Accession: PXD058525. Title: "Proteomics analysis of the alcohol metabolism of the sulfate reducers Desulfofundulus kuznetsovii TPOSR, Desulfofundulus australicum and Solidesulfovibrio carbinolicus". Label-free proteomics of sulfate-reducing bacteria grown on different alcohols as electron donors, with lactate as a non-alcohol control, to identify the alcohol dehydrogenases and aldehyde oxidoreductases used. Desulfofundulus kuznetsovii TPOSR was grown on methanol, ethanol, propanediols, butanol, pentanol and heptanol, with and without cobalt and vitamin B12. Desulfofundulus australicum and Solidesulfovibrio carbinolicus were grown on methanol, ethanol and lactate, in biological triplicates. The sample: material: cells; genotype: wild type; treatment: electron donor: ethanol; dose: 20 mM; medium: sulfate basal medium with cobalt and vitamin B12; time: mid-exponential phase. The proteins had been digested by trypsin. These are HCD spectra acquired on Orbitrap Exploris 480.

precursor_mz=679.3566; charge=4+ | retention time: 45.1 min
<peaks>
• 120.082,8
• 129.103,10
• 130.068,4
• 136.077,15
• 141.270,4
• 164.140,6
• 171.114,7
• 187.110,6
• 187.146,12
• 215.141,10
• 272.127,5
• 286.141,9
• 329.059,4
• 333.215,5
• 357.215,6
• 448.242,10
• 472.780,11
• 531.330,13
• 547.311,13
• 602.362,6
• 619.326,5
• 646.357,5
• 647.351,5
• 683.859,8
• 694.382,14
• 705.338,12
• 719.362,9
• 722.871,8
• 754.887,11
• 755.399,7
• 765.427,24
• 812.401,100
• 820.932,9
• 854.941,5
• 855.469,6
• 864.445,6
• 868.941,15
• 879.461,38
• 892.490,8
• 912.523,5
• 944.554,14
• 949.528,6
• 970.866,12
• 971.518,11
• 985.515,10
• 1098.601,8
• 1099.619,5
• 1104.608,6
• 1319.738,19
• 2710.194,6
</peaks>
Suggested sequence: TLAETKDLHIDEAADIVNAFVDSVK
Est. probability: 0.99
Explained intensity: 56% | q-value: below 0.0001 | Protein match: Integration host factor subunit beta (C3Y92_12065, A0A4P6HLN4) | Protein positions: 9-33
Annotation: y_3 333.215, y_4 448.242, y_5 547.311, y_6 694.382, y_7 765.427, y_8 879.461, b_2 215.141, b_11++ 619.326, b_12++ 683.859, b_13++ 719.362, b_14++ 754.887, b_15++ 812.401, b_16++ 868.941, y_1-H2O 129.103, b_10-H2O 1104.608, a_2 187.146, internal SV 187.110, internal EAA 272.127, internal KDL 357.215, imm(F) 120.082